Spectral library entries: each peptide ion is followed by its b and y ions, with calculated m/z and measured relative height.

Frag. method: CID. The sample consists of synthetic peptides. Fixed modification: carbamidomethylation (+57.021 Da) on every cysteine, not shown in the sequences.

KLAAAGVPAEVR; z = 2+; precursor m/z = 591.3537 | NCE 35
175.119 2 y1
242.186 1 b2
274.187 20 y2
313.223 16 b3
384.261 25 b4
399.727 1 y8++
403.230 1 y3
455.298 31 b5
470.764 1 y10++
474.267 2 y4
504.298 1 b11++
512.319 8 b6
527.306 2 y11++
571.320 90 y5
611.388 47 b7
670.388 18 y6
708.440 1 b8
727.410 100 y7
779.477 1 b9
798.447 64 y8
869.484 68 y9
908.520 21 b10
1007.588 3 b11

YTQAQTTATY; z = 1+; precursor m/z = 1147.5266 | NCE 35
393.177 5 b3
455.214 3 y4
464.214 10 b4
556.261 8 y5
592.273 28 b5
684.320 26 y6
693.320 30 b6
755.357 10 y7
794.368 36 b7
865.405 100 b8
883.416 7 y8
966.453 97 b9
984.463 2 y9

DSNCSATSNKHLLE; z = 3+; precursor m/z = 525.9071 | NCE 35
203.066 9 b2
261.145 5 y2
317.109 2 b3
374.229 2 y3
377.216 2 y6++
420.732 8 y7++
471.256 28 y8++
477.140 15 b4
506.775 27 y9++
511.287 5 y4
550.291 36 y10++
601.746 4 b11++
630.306 54 y11++
635.209 4 b6
639.382 2 y5
658.288 8 b12++
687.328 100 y12++
714.830 19 b13++
730.844 6 y13++
736.257 38 b7
753.425 2 y6
840.457 2 y7

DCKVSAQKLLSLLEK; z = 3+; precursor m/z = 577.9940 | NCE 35
276.065 18 b2
389.239 7 y3
404.160 7 b3
408.265 4 y7++
472.313 14 y8++
502.324 7 y4
503.228 14 b4
515.771 14 b9++
589.356 36 y5
590.260 14 b5
615.377 21 y11++
615.829 18 b11++
661.297 7 b6
664.911 68 y12++
672.371 7 b12++
702.440 75 y6
728.958 100 y13++
789.356 14 b7
793.435 7 b14++
815.524 57 y7
917.451 11 b8
943.619 11 y8

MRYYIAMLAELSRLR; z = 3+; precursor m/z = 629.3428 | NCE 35
288.149 7 b2
322.714 8 y5++
387.235 3 y6++
399.702 1 b6++
422.754 4 y7++
444.304 2 y3
451.212 6 b3
465.222 3 b7++
479.296 5 y8++
521.764 5 b8++
531.336 7 y4
544.816 6 y9++
557.283 4 b9++
580.334 22 y10++
614.276 9 b4
621.804 4 b10++
636.876 5 y11++
644.420 4 y5
678.346 1 b11++
718.408 19 y12++
721.862 2 b12++
727.360 6 b5
773.463 5 y6
798.397 17 b6
799.940 100 y13++
844.500 8 y7
856.455 22 b14++
877.990 3 y14++
929.437 21 b7
957.584 2 y8
1042.521 6 b8
1113.558 3 b9
1242.601 6 b10

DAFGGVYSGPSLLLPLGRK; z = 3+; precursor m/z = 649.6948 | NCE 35
334.140 6 b3
391.161 5 b4
448.183 2 b5
547.251 14 b6
570.372 2 y5
619.385 12 y12++
700.917 46 y13++
710.314 4 b7
750.451 9 y14++
778.962 19 y15++
797.346 5 b8
807.472 100 y16++
881.007 30 y17++

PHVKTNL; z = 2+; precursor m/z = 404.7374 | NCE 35
132.102 1 y1
235.119 85 b2
246.145 2 y2
334.187 11 b3
339.190 7 b6++
347.193 7 y3
356.211 100 y6++
462.282 4 b4
475.287 15 y4
563.330 3 b5
574.356 82 y5
677.373 3 b6
711.415 12 y6

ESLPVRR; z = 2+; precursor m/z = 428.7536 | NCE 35
175.119 22 y1
217.082 5 b2
264.174 46 y4++
320.716 11 y5++
331.220 2 y2
364.232 100 y6++
527.341 31 y4
640.425 1 y5
682.388 21 b6

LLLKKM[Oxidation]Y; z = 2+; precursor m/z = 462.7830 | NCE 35
182.081 10 y1
227.175 35 b2
329.117 12 y2
340.259 10 b3
349.699 31 y5++
372.246 13 b6++
406.241 44 y6++
457.212 1 y3
468.354 4 b4
585.307 25 y4
596.449 15 b5
698.391 100 y5
743.485 7 b6
811.475 7 y6

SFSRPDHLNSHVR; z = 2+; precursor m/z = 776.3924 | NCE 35
411.246 1 y3
478.241 9 b4
498.278 3 y4
537.776 2 y9++
612.321 4 y5
615.826 1 y10++
639.802 5 b11++
659.342 2 y11++
689.337 6 b12++
690.321 100 b6
725.405 5 y6
732.876 2 y12++
827.379 3 b7
862.464 99 y7
940.464 2 b8
1054.506 2 b9
1074.544 14 y9
1141.538 1 b10
1278.597 2 b11
1377.666 7 b12

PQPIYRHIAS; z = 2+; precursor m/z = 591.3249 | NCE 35
226.119 25 b2
427.230 1 y4
436.255 1 b4
446.743 3 b7++
478.769 18 y8++
503.285 17 b8++
538.804 29 b9++
542.799 1 y9++
583.331 8 y5
746.394 6 y6
755.420 2 b6
859.478 2 y7
892.479 2 b7
956.531 100 y8